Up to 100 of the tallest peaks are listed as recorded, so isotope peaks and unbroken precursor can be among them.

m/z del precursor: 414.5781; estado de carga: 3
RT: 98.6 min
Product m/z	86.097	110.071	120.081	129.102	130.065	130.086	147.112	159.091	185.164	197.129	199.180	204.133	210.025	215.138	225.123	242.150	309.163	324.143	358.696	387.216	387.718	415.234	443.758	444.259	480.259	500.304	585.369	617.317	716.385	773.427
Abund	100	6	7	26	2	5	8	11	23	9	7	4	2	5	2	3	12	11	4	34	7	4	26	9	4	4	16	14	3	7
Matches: {"ELIIGDRQIGK": "very high"}
Mods: none
Chemical formula: C54H96N16O17
Explained intensity: 64%
Bonds covered: 5 of 10
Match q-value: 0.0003
From protein: ATP synthase subunit alpha (atpA, Q88BX2)
Species: Pseudomonas putida
Labelled peaks:
147.112 → y1 +K
204.133 → y2 +G
773.427 → y7
387.216 → y7^2
443.758 → y8^2 +I
500.304 → y9^2 +I
129.102 → y1-18
130.086 → y1-17
225.123 → b2-18
215.138 → a2
242.150 → internal QI
86.097 → Imm-L/I
387.718 → y7^2 13C
444.259 → y8^2 13C

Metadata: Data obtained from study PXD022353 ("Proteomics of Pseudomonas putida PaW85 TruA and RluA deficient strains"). Origin (species): Pseudomonas putida KT2440. Conditions of this sample: strain: PaW85 (KT2440 isogenic); material: whole cells; genotype: rluA deletion; medium: M9 glucose + casamino acids; time: mid-log phase. Protease: trypsin. Instrument = LTQ Orbitrap XL.